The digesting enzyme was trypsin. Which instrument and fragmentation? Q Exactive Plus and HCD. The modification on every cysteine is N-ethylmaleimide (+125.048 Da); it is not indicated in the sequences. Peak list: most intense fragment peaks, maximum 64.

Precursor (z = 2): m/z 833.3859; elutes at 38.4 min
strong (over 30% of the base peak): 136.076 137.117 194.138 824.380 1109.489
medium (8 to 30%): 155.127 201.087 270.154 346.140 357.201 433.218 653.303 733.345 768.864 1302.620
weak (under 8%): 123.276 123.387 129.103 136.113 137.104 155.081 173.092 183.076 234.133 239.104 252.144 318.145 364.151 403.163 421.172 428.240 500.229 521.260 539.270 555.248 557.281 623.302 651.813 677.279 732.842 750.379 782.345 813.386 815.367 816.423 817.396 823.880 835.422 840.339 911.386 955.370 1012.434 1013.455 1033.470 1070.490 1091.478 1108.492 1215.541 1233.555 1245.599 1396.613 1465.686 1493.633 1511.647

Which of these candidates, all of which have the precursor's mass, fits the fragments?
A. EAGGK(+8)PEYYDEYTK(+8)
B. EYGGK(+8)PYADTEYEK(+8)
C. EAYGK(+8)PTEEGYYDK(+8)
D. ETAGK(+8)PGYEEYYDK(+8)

It is C, EAYGK(+8)PTEEGYYDK(+8).

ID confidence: 0.99
Assignments: 155.127: y1, 270.154: y2, 433.218: y3, 653.303: y5, 782.345: y6, 911.386: y7, 1012.434: y8, 1109.489: y9, 555.248: y9++, 1245.599: y10, 623.302: y10++, 1302.620: y11, 651.813: y11++, 1465.686: y12, 733.345: y12++, 768.864: y13++, 201.087: b2, 364.151: b3, 421.172: b4, 557.281: b5, 1070.490: b10, 1233.555: b11, 1396.613: b12, 1511.647: b13, 137.117: y1-H2O, 252.144: y2-H2O, 1091.478: y9-H2O, 183.076: b2-H2O, 346.140: b3-H2O, 403.163: b4-H2O, 539.270: b5-H2O, 1215.541: b11-H2O, 1493.633: b13-H2O, 173.092: a2, 824.380: p-H2O++, 194.138: int GK(+8), 357.201: int YGK(+8), 428.240: int AYGK(+8), 677.279: int PTEEGY, 136.076: imm(Y)